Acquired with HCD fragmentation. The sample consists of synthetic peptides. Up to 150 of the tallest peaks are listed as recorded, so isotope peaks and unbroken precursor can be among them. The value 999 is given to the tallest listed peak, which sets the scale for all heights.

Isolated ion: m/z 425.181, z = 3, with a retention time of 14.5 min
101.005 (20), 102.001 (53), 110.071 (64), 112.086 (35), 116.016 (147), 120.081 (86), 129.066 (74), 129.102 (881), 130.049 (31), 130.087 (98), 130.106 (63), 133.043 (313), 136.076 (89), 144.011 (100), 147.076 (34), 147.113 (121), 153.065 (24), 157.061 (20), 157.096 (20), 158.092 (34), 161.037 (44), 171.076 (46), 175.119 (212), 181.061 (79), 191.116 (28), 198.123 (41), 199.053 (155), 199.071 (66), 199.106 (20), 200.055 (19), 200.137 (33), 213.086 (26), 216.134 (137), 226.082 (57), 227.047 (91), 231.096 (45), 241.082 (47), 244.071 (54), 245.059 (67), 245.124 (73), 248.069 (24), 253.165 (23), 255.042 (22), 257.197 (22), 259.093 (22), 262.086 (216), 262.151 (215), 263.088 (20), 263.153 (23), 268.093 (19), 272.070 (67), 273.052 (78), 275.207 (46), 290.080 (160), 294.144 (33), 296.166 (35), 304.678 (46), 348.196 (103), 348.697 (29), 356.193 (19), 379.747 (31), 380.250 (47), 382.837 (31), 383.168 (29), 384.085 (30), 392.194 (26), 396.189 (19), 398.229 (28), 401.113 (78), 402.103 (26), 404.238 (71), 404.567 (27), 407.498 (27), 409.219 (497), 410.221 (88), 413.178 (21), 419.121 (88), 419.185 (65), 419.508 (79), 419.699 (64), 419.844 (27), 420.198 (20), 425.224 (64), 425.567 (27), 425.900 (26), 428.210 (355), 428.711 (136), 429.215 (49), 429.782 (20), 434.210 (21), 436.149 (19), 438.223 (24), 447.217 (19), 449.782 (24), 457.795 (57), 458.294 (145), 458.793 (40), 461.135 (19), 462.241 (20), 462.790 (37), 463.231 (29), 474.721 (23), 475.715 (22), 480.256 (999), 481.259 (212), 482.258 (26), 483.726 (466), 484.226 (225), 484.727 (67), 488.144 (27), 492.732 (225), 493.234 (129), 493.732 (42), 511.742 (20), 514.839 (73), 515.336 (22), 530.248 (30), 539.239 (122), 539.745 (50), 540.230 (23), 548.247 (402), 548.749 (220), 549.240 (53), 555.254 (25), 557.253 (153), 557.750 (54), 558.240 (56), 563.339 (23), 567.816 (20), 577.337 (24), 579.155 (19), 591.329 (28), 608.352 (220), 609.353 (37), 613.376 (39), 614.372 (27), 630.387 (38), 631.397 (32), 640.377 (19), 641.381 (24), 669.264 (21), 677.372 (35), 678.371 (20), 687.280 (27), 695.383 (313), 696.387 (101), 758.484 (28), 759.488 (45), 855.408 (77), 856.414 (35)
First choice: C(+57.02)EEC(+57.02)SKAFSR [99%]
Modifications: carbamidomethylation on C1 and carbamidomethylation on C4
Monoisotopic mass: 1272.5227 Da
Cleavages seen: 9 of 9
Observed mass: 1272.521 Da
Residues whose order the peaks leave open: none
Peak assignments: 112.086 -> imm R-NH3; 120.081 -> imm F; 133.043 -> a1; 158.092 -> y1-NH3; 175.119 -> y1; 198.123 -> SK-H2O internal; 200.137 -> KA internal; 216.134 -> SK internal; 231.096 -> EE-CO internal; 241.082 -> EE-H2O internal; 245.124 -> y2-NH3; 248.069 -> C(+57.02)S internal; 259.093 -> EE internal; 262.086 -> a2; 262.151 -> y2; 263.088 -> a2 13C; 263.153 -> y2 13C; 272.070 -> b2-H2O; 290.080 -> b2; 296.166 -> y5-NH3++; 304.678 -> y5++; 348.196 -> y6++; 348.697 -> y6++ 13C; 392.194 -> y3-NH3; 401.113 -> b3-H2O; 409.219 -> y3; 410.221 -> y3 13C; 419.121 -> b3; 419.508 -> prec-NH3+++; 419.699 -> y7-NH3++; 419.844 -> prec-NH3+++ 13C; 420.198 -> y7-NH3++ 13C; 428.210 -> y7++; 428.711 -> y7++ 13C; 429.215 -> y7++ 13C2; 462.241 -> y4-H2O; 463.231 -> y4-NH3; 480.256 -> y4; 481.259 -> y4 13C; 482.258 -> y4 13C2; 483.726 -> y8-H2O++; 484.226 -> y8-H2O++ 13C; 484.727 -> y8-H2O++ 13C2; 492.732 -> y8++; 493.234 -> y8++ 13C; 493.732 -> y8++ 13C2; 548.247 -> y9-H2O++; 548.749 -> y9-H2O++ 13C; 557.253 -> y9++; 557.750 -> y9++ 13C; 579.155 -> b4; 591.329 -> y5-NH3; 608.352 -> y5; 609.353 -> y5 13C; 677.372 -> y6-H2O; 678.371 -> y6-H2O 13C; 695.383 -> y6; 696.387 -> y6 13C; 855.408 -> y7; 856.414 -> y7 13C